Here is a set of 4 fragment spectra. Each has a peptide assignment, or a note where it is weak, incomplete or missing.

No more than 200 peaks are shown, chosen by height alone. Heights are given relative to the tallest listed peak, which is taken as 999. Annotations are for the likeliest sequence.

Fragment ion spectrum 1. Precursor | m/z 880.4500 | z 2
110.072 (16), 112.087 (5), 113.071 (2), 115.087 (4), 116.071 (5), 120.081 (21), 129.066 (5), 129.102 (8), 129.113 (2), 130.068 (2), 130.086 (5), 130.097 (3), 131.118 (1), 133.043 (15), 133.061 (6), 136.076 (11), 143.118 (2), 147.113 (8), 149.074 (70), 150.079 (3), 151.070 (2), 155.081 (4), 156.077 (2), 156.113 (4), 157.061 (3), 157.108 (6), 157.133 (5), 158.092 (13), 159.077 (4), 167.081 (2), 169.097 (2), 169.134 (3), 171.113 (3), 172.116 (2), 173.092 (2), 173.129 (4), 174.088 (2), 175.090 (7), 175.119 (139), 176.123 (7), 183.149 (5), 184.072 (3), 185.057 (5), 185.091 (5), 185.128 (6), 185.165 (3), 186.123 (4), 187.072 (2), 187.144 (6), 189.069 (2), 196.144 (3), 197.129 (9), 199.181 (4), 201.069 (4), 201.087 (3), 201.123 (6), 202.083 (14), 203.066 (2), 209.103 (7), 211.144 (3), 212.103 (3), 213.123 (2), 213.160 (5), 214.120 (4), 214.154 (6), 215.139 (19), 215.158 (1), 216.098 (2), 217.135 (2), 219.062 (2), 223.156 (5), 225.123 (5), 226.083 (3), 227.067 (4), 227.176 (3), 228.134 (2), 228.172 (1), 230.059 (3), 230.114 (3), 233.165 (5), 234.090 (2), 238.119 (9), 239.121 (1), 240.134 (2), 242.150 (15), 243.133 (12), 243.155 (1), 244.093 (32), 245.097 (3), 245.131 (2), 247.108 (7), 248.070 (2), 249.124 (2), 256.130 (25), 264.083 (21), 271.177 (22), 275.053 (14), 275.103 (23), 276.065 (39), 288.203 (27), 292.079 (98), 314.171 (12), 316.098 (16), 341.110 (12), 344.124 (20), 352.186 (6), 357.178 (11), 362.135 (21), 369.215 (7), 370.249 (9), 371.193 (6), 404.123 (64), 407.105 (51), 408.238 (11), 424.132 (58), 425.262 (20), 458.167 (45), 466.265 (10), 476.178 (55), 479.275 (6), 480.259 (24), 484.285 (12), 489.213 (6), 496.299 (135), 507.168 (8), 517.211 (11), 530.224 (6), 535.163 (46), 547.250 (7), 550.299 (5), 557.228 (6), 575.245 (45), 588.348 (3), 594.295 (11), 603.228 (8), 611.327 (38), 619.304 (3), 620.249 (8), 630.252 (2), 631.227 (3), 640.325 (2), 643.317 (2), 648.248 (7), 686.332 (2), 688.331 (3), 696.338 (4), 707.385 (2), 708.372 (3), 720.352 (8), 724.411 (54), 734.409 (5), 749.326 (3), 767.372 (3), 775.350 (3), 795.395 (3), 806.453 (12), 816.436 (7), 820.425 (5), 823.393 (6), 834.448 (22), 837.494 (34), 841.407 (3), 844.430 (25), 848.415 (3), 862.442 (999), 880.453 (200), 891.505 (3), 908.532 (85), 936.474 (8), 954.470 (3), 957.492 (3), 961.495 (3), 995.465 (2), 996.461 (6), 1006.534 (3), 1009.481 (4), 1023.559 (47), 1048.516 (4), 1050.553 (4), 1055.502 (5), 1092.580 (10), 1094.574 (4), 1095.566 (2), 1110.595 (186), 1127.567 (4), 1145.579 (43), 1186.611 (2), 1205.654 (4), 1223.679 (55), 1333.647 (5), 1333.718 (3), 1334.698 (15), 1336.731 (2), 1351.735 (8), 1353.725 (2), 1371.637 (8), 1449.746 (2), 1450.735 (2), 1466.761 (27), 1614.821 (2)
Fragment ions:
ion	m/z
y1-H2O	129.102
y1-NH3	130.086
y1	147.113
y2-NH3	201.123
a2	215.139
b2-H2O	225.123
b2	243.133
b3	314.171
b5-H2O	466.265
b5	484.285
y6	619.304
y7	720.352
y8	848.415
precursor²⁺	880.453
y9	961.495
y10	1048.516
y11-H2O	1127.567
y11	1145.579
y13	1333.647
Candidate sequences:
  EIALGMPSLQTQADSAK (toss-up)

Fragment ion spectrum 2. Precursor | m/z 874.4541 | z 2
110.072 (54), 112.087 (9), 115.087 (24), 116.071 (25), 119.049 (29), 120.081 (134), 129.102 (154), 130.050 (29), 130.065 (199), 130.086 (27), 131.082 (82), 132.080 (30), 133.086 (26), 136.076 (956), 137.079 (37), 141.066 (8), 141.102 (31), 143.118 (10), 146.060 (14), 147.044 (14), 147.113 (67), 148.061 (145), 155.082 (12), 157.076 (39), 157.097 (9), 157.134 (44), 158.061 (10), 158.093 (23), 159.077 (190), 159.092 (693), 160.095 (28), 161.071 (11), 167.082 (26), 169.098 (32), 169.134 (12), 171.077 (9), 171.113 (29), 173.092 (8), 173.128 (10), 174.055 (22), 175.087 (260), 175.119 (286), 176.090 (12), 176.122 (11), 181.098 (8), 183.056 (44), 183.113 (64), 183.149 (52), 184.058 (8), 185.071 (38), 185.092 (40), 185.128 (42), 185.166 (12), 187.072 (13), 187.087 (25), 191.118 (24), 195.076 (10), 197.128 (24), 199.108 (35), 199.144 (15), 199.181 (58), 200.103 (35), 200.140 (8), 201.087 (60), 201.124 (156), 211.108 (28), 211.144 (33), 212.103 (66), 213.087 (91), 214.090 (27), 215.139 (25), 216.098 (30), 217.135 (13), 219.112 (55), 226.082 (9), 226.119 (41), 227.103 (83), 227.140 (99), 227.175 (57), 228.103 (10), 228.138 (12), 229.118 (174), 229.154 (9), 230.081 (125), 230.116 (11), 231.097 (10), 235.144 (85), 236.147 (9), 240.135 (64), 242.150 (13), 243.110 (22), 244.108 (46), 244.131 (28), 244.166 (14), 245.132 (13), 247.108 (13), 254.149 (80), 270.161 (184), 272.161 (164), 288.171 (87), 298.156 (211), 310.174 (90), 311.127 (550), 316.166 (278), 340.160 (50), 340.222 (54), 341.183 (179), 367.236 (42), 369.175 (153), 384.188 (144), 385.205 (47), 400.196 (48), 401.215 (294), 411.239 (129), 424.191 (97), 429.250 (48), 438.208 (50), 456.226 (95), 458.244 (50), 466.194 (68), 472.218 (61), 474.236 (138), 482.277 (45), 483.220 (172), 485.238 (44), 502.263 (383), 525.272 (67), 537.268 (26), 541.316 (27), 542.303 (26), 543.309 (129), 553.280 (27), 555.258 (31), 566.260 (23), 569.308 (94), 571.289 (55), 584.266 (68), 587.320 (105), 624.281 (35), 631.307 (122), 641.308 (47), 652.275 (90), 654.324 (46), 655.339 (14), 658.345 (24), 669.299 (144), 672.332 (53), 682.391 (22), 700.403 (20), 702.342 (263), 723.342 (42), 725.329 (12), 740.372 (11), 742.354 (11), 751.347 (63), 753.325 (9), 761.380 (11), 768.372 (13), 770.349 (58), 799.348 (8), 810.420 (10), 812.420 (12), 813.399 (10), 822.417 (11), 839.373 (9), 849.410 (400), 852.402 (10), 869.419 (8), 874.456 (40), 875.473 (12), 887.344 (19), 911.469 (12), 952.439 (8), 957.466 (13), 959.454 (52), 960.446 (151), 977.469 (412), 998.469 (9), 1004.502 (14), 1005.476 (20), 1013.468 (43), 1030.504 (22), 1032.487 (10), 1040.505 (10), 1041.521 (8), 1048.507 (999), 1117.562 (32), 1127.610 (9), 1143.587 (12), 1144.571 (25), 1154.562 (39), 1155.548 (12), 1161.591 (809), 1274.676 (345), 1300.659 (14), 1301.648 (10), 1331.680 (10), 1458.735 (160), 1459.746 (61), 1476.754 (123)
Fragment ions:
ion	m/z
R-NH3 immonium	112.087
F immonium	120.081
a2	131.082
b2-H2O	141.066
internal AL-CO	157.134
y1-NH3	158.093
b2	159.077
W immonium	159.092
W immonium 13C	160.095
internal TP-CO	171.113
internal AE-CO	173.092
y1	175.119
y1 13C	176.122
internal TP-H2O	181.098
internal AL	185.128
internal FA-CO	191.118
internal TP	199.108
internal LL-CO	199.181
internal AQ	200.103
internal AE	201.087
internal ET-H2O	213.087
internal ET-H2O 13C	214.090
internal FA	219.112
internal PE	227.103
internal LL	227.175
internal ET	231.097
a3	244.166
b3-H2O	254.149
b3	272.161
internal LW[+15.9949]-CO	288.171
internal LW[+15.9949]	316.166
y3-NH3	384.188
y3	401.215
internal LW[+15.9949]L	429.250
b4-H2O	456.226
b4	474.236
y4-NH3	485.238
y4	502.263
b5-H2O	569.308
b5	587.320
y5	631.307
b6-H2O	682.391
b6	700.403
y6	702.342
y7	849.410
precursor²⁺	874.456
y8-H2O	959.454
y8-NH3	960.446
y8	977.469
y9-H2O	1030.504
y9	1048.507
y10-H2O	1143.587
y10-NH3	1144.571
y10	1161.591
y11	1274.676
y12-H2O	1458.735
y12-H2O 13C	1459.746
y12	1476.754
Candidate sequences:
  SALW[+15.9949]LLAQFAETPER (very likely)
Mods: oxidation on W4
Chemical formula: C80H122N20O24
Calculated mass: 1746.8941 Da
Cleavages seen: 12 of 14
Order not shown by the fragments: S1-A2, P13-E14

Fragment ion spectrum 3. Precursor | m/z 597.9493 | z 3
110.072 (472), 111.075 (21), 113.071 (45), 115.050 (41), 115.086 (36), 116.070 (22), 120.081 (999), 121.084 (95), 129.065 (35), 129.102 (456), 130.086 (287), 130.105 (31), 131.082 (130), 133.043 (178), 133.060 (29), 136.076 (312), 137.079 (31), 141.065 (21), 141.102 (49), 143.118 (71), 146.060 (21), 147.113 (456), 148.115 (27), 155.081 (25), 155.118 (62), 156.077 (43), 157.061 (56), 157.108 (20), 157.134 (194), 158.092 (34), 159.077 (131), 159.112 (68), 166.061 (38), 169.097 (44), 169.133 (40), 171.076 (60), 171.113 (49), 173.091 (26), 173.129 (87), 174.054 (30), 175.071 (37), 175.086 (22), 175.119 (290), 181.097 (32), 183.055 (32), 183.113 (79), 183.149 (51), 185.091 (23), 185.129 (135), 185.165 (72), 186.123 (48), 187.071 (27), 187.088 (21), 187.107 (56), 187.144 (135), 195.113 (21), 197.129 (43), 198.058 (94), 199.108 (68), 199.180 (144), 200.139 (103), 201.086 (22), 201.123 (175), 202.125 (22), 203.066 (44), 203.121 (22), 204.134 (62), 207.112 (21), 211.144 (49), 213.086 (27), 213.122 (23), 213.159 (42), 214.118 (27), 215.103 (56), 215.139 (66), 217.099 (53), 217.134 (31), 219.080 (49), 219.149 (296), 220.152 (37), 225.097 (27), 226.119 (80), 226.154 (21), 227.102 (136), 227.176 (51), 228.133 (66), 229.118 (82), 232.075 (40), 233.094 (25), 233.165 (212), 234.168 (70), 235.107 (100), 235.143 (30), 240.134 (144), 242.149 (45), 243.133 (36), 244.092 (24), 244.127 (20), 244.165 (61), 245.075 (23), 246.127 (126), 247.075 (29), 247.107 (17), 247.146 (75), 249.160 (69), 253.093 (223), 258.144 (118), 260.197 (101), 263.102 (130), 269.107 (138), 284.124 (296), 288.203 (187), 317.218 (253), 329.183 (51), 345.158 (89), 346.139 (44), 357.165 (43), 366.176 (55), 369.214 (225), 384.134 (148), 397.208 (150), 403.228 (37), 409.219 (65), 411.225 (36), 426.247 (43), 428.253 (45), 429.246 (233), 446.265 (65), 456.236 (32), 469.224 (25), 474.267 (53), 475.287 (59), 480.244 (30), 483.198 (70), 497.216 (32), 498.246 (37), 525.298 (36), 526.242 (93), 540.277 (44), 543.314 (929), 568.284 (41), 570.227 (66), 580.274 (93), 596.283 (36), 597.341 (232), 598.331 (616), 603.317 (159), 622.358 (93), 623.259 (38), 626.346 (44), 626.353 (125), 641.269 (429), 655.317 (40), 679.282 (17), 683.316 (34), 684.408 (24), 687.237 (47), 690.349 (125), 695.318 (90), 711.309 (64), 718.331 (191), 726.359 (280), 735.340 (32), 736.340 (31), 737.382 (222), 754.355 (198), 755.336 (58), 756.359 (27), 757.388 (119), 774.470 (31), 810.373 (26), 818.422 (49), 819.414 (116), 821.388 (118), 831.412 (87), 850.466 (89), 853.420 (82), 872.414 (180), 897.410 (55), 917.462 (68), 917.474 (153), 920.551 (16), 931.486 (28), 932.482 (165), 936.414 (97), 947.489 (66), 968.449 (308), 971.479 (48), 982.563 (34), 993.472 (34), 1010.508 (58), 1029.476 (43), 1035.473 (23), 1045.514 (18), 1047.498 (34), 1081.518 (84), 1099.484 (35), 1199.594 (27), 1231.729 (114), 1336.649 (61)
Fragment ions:
ion	m/z
H immonium	110.072
H immonium 13C	111.075
y1-H2O	129.102
y1-NH3	130.086
y1-H2O 13C	130.105
a2	131.082
b2-H2O	141.065
y1	147.113
y1 13C	148.115
b2	159.077
y3²⁺	159.112
b3-H2O	240.134
b3	258.144
y2	260.197
internal PEG	284.124
y3	317.218
internal HDI	366.176
internal MHD	384.134
internal PEGI	397.208
y4-H2O	428.253
internal VMHD	483.198
internal MHDI	497.216
a5	498.246
y5-H2O	525.298
b5	526.242
y5	543.314
b6-H2O	623.259
y6-CH4SO	626.353
b6	641.269
y6	690.349
a7	726.359
b7	754.355
y7-CH4SO	757.388
y7	821.388
b8	853.420
y8-CH4SO	872.414
y8	936.414
b9	968.449
y9-CH4SO	971.479
b10	1099.484
y11-CH4SO	1199.594
y12-CH4SO	1336.649
Candidate sequences:
  ASVMHDIVDMM[+15.9949]PEGIK with an M+3 precursor (very likely)
Mods: oxidation on M11
Chemical formula: C75H125N19O25S3
Calculated mass: 1787.8256 Da
Cleavages seen: 12 of 15
Order not shown by the fragments: A1-S2, M4-H5, P12-E13

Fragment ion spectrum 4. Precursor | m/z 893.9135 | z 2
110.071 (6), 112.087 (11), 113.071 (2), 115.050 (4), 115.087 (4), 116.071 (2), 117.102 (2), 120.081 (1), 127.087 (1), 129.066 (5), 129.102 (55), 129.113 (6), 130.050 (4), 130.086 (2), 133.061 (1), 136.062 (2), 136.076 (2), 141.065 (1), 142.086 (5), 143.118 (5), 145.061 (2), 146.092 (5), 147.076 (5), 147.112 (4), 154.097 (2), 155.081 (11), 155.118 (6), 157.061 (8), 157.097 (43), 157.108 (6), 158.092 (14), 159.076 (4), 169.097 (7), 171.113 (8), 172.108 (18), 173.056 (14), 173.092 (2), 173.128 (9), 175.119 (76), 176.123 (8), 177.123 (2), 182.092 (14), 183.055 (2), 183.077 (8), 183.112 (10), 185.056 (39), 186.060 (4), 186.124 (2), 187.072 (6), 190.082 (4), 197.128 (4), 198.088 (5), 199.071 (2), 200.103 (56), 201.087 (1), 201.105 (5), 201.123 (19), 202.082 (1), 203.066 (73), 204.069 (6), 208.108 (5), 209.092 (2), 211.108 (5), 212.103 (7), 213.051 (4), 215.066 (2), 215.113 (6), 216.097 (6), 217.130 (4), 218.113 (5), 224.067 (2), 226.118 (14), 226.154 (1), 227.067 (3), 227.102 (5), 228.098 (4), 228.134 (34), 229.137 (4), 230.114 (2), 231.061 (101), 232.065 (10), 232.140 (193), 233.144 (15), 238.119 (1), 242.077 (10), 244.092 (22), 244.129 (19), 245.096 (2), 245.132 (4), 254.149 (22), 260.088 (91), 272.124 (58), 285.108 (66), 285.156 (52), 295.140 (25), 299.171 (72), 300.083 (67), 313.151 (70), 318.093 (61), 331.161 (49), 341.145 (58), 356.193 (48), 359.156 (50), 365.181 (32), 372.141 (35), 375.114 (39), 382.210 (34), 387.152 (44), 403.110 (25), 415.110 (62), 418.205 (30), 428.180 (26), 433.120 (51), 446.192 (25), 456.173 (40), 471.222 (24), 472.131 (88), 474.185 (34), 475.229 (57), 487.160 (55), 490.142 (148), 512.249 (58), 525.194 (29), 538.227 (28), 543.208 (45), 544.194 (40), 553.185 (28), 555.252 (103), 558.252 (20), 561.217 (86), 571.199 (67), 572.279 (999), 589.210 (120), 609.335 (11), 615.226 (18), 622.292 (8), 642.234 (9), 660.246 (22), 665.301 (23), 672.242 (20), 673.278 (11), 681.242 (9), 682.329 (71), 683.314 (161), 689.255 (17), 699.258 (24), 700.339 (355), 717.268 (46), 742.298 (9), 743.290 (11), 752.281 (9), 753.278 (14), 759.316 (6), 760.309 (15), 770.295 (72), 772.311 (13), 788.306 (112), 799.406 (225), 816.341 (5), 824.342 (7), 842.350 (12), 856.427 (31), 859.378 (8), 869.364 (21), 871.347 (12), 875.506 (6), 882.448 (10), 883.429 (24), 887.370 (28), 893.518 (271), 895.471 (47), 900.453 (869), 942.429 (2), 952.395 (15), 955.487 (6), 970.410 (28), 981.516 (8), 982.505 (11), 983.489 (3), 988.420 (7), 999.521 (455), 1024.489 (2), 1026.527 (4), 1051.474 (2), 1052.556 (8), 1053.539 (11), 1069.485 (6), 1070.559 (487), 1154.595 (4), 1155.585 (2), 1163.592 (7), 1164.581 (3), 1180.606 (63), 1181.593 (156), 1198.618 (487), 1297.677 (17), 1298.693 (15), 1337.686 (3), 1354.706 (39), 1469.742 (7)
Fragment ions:
ion	m/z
R-NH3 immonium	112.087
internal GG	115.050
internal PG-CO	127.087
internal GV-CO	129.102
R immonium	129.113
internal AV-CO	143.118
internal DG-CO	145.061
internal PG	155.081
internal GV	157.097
y1-H2O	157.108
y1-NH3	158.092
internal GE-CO	159.076
internal AV	171.113
internal QA-CO	172.108
internal DG	173.056
internal VT-CO	173.128
y1	175.119
y1 13C	176.123
internal VT-H2O	183.112
internal GE	187.072
internal QA	200.103
internal QA 13C	201.105
internal VT	201.123
a2	203.066
a2 13C	204.069
internal PGG	212.103
b2-H2O	213.051
y2-NH3	215.113
internal QP	226.118
internal VQ	228.134
internal VQ 13C	229.137
b2	231.061
b2 13C	232.065
y2	232.140
y2 13C	233.144
internal SDG-H2O	242.077
internal GGE	244.092
internal GGE 13C	245.096
internal SDG	260.088
internal DGV	272.124
internal GVQ	285.156
internal VQA	299.171
b3-H2O	300.083
b3	318.093
internal PGGE	341.145
internal GVQA	356.193
internal SDGV	359.156
internal DSDG	375.114
internal VQPG	382.210
b4-H2O	415.110
y4	418.205
b4	433.120
b5-H2O	472.131
y5	475.229
b5	490.142
y6-NH3	555.252
a6	561.217
b6-H2O	571.199
y6	572.279
b6	589.210
y7-H2O	682.329
y7-NH3	683.314
b7-H2O	699.258
y7	700.339
b7	717.268
a8	760.309
b8-H2O	770.295
b8	788.306
y8	799.406
a9	859.378
b9-H2O	869.364
y9-H2O	882.448
y9-NH3	883.429
b9	887.370
y9	900.453
b10-H2O	970.410
y10-H2O	981.516
b10	988.420
y10	999.521
y11-H2O	1052.556
y11-NH3	1053.539
b11-H2O	1069.485
y11	1070.559
y12-H2O	1180.606
y12-NH3	1181.593
y12	1198.618
y13	1297.677
y14-NH3	1337.686
y14	1354.706
y15	1469.742
Candidate sequences:
  DDSDGVQAVTVQPGGEGR (near certain)
Mods: none
Chemical formula: C71H115N23O31
Calculated mass: 1785.8129 Da
Cleavages seen: 15 of 17
Order not shown by the fragments: G15-E16

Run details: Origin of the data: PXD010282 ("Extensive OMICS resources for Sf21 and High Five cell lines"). Organisms in this study: Spodoptera frugiperda and Trichoplusia ni. Peptides were generated by digestion with trypsin. Fragments with a clear isotope pattern were recalculated as singly charged ions.